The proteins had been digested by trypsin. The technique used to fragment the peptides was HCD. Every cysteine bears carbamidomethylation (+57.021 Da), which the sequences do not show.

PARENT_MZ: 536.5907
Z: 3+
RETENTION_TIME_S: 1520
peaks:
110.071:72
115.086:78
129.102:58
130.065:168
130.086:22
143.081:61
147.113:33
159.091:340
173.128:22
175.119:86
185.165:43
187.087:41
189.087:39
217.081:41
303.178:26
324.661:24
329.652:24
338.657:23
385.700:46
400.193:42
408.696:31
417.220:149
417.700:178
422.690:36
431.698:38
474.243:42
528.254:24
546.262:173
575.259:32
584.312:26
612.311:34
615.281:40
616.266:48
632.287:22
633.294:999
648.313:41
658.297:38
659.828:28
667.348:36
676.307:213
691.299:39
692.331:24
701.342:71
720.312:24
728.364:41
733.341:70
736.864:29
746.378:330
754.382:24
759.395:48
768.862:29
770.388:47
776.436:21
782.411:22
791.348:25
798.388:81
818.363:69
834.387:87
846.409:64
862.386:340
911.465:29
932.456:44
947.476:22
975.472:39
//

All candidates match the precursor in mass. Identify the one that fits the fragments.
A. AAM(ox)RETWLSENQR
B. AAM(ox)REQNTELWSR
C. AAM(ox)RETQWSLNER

The peptide is AAM(ox)RETWLSENQR (A). Count of matched b and y ions: 17 for A, 6 for B and 9 for C.

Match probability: 99%
Labelled peaks: 115.086: a2 | 143.081: b2 | 159.091: W immonium | 175.119: y1 | 189.087: int SE-CO | 217.081: int SE | 303.178: y2 | 329.652: b6-H2O(2+) | 338.657: b6(2+) | 400.193: y3-NH3 | 417.220: y3 | 422.690: b7-H2O(2+) | 431.698: b7(2+) | 528.254: y4-H2O | 546.262: y4 | 575.259: b5 | 612.311: b6-CH4SO | 615.281: y5-H2O | 616.266: y5-NH3 | 633.294: y5 | 648.313: a6 | 658.297: b6-H2O | 659.828: y10(2+) | 676.307: b6 | 701.342: y11-CH4SO(2+) | 728.364: y6-H2O | 733.341: y11(2+) | 736.864: y12-CH4SO(2+) | 746.378: y6 | 768.862: y12(2+) | 798.388: b7-CH4SO | 834.387: a7 | 862.386: b7 | 932.456: y7 | 947.476: a8 | 975.472: b8